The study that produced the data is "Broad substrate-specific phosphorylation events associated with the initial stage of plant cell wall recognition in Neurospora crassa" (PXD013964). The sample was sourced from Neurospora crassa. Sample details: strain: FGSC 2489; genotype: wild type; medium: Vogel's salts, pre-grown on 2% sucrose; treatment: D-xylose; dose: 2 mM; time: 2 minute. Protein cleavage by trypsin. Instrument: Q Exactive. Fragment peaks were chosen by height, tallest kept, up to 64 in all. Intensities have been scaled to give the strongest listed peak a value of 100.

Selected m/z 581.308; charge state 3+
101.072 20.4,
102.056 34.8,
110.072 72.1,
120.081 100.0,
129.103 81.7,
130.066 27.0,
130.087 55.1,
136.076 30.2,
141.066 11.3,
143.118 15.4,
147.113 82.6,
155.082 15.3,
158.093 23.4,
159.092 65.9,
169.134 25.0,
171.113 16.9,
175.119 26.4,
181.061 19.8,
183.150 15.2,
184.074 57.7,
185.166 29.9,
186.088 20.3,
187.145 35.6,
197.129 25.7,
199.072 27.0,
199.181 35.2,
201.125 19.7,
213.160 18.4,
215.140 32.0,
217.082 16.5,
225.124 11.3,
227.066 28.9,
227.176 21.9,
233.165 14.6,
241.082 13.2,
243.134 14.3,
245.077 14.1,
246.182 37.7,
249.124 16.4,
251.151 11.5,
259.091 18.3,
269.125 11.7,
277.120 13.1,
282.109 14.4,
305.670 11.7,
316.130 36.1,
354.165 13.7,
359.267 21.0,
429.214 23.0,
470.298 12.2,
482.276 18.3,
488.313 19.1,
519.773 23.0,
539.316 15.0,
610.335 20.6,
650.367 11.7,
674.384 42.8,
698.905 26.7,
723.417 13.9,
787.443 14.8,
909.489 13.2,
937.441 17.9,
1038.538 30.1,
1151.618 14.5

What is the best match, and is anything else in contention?
EDTPLRDQIWELVK, very strong

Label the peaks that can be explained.
147.113 [y1+]; 246.182 [y2+]; 359.267 [y3+]; 488.313 [y4+]; 674.384 [y5+]; 650.367 [y10++]; 698.905 [y11++]; 245.077 [b2+]; 129.103 [y1-H2O+]; 130.087 [y1-NH3+]; 470.298 [y4-H2O+]; 227.066 [b2-H2O+]; 937.441 [b8-H2O+]; 102.056 [a1+]; 217.082 [a2+]; 429.214 [internal IWE]; 482.276 [internal PLRD]; 610.335 [internal PLRDQ]; 723.417 [internal PLRDQI]; 101.072 [immonium Q]; 159.092 [immonium W]